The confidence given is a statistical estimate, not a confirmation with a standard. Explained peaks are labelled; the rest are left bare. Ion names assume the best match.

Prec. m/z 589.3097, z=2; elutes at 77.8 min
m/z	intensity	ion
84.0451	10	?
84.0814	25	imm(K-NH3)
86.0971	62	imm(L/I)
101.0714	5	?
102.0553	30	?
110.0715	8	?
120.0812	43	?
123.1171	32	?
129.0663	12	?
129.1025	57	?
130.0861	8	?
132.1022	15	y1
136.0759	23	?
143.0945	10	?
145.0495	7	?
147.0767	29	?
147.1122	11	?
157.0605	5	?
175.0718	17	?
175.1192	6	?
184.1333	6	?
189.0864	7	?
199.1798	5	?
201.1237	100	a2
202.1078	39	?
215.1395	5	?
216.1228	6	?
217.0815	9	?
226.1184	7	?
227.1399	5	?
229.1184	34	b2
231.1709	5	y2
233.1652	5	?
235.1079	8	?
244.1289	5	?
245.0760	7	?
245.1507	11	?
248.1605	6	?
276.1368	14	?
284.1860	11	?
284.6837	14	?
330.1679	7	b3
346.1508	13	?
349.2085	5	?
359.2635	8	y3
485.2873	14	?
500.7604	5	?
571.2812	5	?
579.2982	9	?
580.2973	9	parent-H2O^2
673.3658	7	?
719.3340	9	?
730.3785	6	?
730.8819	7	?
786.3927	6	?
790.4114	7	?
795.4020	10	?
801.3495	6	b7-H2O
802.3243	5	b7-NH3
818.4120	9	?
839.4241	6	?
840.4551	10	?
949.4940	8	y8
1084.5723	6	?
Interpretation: DLTDNLM[Oxidation]KVL [low, 50%]

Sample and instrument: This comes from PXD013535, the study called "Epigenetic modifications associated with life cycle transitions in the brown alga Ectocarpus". The biological material was derived from Ectocarpus siliculosus. Sample details: strain: Ec32; material: histones from isolated nuclei; extract: acid-extracted histones, SDS-PAGE gel band, protease digest. Proteolysis: trypsin. Mass spectrometer Q Exactive HF-X, fragmentation HCD.